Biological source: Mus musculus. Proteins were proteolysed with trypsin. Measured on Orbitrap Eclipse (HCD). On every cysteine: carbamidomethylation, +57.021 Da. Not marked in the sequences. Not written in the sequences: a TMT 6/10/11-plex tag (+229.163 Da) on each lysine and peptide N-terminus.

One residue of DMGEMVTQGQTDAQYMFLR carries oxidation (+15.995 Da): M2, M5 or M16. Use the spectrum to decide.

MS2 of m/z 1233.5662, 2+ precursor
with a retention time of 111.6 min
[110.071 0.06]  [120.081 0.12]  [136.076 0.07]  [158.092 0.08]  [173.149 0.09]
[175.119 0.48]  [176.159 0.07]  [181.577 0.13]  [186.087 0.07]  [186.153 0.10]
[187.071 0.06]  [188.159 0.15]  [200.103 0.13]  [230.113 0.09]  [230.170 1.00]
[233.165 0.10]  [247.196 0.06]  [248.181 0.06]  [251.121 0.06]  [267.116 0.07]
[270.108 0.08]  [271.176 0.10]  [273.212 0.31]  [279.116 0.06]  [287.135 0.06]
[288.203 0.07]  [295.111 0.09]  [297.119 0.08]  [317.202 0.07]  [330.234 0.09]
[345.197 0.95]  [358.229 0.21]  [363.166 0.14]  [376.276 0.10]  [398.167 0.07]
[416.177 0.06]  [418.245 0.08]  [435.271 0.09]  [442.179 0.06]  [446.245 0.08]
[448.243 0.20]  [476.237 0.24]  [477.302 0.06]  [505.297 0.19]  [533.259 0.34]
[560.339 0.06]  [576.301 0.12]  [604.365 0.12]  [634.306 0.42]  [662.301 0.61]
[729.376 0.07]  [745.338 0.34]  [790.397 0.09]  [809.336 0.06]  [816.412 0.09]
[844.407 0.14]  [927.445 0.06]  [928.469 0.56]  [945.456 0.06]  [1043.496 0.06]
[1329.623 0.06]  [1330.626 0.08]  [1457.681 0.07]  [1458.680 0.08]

M5 fits b2+ at 476.237, b3+ at 533.259 and b4+ at 662.301; the alternative, M2, fails to. The ions y5+ at 729.376, y7+ at 928.469 and y12+ at 1457.681 fit M5 and not M16. The site of modification is M5; the peptide is DMGEM[+15.9949]VTQGQTDAQYMFLR.

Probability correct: 0.99
Interpreted peaks:
  120.081 F immonium
  136.076 Y immonium
  158.092 y1-NH3+
  175.119 y1+
  186.087 int. QG
  187.071 int. GE
  200.103 int. AQ
  230.113 int. TQ
  230.170 intact tag
  251.121 int. MF-CO
  267.116 int. YM-CO
  271.176 y2-NH3+
  279.116 int. MF
  287.135 int. TQG
  288.203 y2+
  295.111 int. YM
  317.202 a1+
  345.197 b1+
  363.166 int. AQY
  416.177 int. QTDA
  418.245 y3-NH3+
  435.271 y3+
  442.179 int. YMF
  448.243 a2+
  476.237 b2+
  533.259 b3+
  634.306 a4+
  662.301 b4+
  729.376 y5+
  745.338 b5-CH4SO+
  809.336 b5+
  844.407 b6-CH4SO+
  928.469 y7+
  945.456 b7-CH4SO+
  1043.496 y8+
  1329.623 y11+
  1330.626 y11+ 13C
  1457.681 y12+
  1458.680 y12+ 13C